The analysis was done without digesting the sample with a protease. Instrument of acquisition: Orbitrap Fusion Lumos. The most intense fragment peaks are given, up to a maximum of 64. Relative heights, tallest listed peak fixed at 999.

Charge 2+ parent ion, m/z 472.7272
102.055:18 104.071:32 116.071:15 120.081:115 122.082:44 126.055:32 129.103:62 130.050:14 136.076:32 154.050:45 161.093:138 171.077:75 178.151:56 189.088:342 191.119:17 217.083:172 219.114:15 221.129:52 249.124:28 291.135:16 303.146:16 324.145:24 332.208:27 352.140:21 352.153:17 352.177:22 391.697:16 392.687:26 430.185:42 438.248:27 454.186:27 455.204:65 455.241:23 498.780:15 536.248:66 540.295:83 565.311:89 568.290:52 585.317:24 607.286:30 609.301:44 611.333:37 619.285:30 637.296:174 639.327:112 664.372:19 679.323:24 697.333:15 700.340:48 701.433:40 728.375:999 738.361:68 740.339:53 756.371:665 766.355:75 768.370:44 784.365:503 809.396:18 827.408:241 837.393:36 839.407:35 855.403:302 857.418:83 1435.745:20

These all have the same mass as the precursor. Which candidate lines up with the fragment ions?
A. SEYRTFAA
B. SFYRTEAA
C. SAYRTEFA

Answer A: SEYRTFAA. Matched b and y ions stand at 10 for A, 5 for B and 2 for C.

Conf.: 99%
Fragment assignments: immonium E at 102.055 | immonium F at 120.081 | immonium Y at 136.076 | y2+ at 161.093 | a2+ at 189.088 | int. FA-CO at 191.119 | b2+ at 217.083 | int. FA at 219.114 | int. TF-CO at 221.129 | int. TF at 249.124 | a3+ at 352.153 | b6++ at 392.687 | b4+ at 536.248 | y5+ at 565.311 | int. YRTF at 568.290 | a5+ at 609.301 | b5-H2O+ at 619.285 | b5+ at 637.296 | y6+ at 728.375 | a6+ at 756.371 | b6-H2O+ at 766.355 | b6+ at 784.365 | a7+ at 827.408 | b7-H2O+ at 837.393 | y7-H2O+ at 839.407 | b7+ at 855.403 | y7+ at 857.418